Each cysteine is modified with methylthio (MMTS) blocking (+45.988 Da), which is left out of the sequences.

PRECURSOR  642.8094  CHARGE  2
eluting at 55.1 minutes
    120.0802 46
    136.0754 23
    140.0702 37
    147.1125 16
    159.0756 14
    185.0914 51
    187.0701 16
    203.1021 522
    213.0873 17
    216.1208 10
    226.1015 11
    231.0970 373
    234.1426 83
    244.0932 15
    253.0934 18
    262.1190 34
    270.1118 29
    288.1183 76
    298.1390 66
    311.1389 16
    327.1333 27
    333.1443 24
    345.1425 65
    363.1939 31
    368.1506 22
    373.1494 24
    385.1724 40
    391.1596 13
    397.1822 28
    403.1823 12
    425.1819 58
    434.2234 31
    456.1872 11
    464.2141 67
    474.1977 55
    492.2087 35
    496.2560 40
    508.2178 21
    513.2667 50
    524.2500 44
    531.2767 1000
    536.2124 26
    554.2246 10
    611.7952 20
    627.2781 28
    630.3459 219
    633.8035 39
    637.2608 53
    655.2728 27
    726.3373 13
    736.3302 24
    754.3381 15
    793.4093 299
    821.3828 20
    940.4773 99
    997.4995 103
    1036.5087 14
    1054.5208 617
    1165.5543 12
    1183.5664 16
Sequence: SE(+14.02)GGFYVPAESK
Reliability: 0.60
Neutral mass: 1283.604 Da
Ion assignments:
    120.0802 46 [imm F]
    136.0754 23 [imm Y]
    140.0702 37 [unknown]
    147.1125 16 [y1]
    159.0756 14 [unknown]
    185.0914 51 [unknown]
    187.0701 16 [unknown]
    203.1021 522 [a2]
    213.0873 17 [b2-H2O]
    216.1208 10 [unknown]
    226.1015 11 [unknown]
    231.0970 373 [b2]
    234.1426 83 [y2]
    244.0932 15 [unknown]
    253.0934 18 [unknown]
    262.1190 34 [GGF internal]
    270.1118 29 [b3-H2O]
    288.1183 76 [b3]
    298.1390 66 [PAE internal]
    311.1389 16 [FY internal]
    327.1333 27 [b4-H2O]
    333.1443 24 [unknown]
    345.1425 65 [b4]
    363.1939 31 [unknown]
    368.1506 22 [unknown]
    373.1494 24 [unknown]
    385.1724 40 [PAES internal]
    391.1596 13 [unknown]
    397.1822 28 [unknown]
    403.1823 12 [unknown]
    425.1819 58 [GGFY internal]
    434.2234 31 [y4]
    456.1872 11 [unknown]
    464.2141 67 [a5]
    474.1977 55 [b5-H2O]
    492.2087 35 [b5]
    496.2560 40 [unknown]
    508.2178 21 [unknown]
    513.2667 50 [y5-H2O]
    524.2500 44 [unknown]
    531.2767 1000 [y5]
    536.2124 26 [unknown]
    554.2246 10 [unknown]
    611.7952 20 [unknown]
    627.2781 28 [a6]
    630.3459 219 [y6]
    633.8035 39 [precursor-H2O^2]
    637.2608 53 [b6-H2O]
    655.2728 27 [b6]
    726.3373 13 [unknown]
    736.3302 24 [b7-H2O]
    754.3381 15 [b7]
    793.4093 299 [y7]
    821.3828 20 [unknown]
    940.4773 99 [y8]
    997.4995 103 [y9]
    1036.5087 14 [y10-H2O]
    1054.5208 617 [y10]
    1165.5543 12 [unknown]
    1183.5664 16 [unknown]

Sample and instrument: The protease used was trypsin. Instrument used: LTQ Orbitrap Elite.